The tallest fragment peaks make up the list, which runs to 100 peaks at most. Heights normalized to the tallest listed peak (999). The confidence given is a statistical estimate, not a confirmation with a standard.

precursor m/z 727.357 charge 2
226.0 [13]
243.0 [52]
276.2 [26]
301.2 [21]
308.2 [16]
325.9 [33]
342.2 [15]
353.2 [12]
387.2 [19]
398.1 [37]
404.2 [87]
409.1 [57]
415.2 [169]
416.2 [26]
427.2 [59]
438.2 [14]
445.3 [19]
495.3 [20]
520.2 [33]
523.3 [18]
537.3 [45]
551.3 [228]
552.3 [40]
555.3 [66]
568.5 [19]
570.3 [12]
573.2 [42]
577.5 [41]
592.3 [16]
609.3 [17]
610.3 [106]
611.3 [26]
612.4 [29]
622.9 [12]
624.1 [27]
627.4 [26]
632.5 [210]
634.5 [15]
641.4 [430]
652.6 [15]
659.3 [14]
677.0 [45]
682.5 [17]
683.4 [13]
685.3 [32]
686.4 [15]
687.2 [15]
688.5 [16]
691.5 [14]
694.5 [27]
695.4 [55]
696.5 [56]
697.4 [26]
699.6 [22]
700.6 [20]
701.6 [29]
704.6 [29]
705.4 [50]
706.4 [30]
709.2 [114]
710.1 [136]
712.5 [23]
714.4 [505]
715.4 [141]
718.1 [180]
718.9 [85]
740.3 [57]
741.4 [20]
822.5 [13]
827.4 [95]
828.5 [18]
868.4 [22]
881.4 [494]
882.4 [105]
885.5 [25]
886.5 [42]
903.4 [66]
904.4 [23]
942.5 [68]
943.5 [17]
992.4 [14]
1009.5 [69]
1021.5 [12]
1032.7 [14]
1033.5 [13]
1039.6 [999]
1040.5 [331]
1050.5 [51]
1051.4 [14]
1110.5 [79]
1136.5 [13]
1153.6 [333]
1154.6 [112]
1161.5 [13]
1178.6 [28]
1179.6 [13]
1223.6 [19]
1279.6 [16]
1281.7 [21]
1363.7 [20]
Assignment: TAQNPDIYFQTR (99%)
Monoisotopic mass: 1452.6997 Da; Intensity explained: 66%; Backbone bonds with an ion: 10 of 11; From protein: Pyruvate:ferredoxin oxidoreductase (pfo, Q183B6); Location: 218-229; Organism: Clostridioides difficile; Observed mass: 1452.699 Da; Specificity: one end was not made by the enzyme; Residues the ladder does not order: T11-R12
Identified fragments: {"y2": 276.2, "y3": 404.2, "y4": 551.3, "y5": 714.4, "y6": 827.4, "y7": 942.5, "y8": 1039.6, "y8++": 520.2, "y9": 1153.6, "y9++": 577.5, "y10": 1281.7, "y10++": 641.4, "y11++": 677.0, "b3": 301.2, "b4": 415.2, "b6": 627.4, "b7": 740.3, "b8": 903.4, "b9": 1050.5, "b10": 1178.6, "y10-H2O++": 632.5, "b4-NH3": 398.1, "b5-NH3": 495.3, "b6-NH3": 610.3, "b8-H2O": 885.5, "b8-NH3": 886.5, "precursor-H2O++": 718.1, "b4 isotope": 416.2, "y4 isotope": 552.3, "b6-NH3 isotope": 611.3, "y5 isotope": 715.4, "b7 isotope": 741.4, "y6 isotope": 828.5, "b8 isotope": 904.4, "y7 isotope": 943.5, "y8 isotope": 1040.5, "b9 isotope": 1051.4, "y9 isotope": 1154.6, "b10 isotope": 1179.6}

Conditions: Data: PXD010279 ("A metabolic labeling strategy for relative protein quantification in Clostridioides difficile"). The sample is from Clostridioides difficile 630. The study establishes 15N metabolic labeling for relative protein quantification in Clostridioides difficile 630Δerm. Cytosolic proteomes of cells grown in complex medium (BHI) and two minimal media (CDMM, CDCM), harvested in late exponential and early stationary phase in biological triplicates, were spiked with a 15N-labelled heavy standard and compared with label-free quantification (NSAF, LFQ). Recorded for this sample: strain: 630Δerm; material: cells; extract: cytosolic protein fraction; medium: brain heart infusion (BHI) complex medium; time: early stationary phase; internal standard: 15N-labelled cells grown on 15N-CDCM. Digestion was done with trypsin. Instrument used: LTQ Orbitrap Velos. Fragmentation used: CID. Low-resolution MS/MS; allow 0.5 m/z on fragment masses.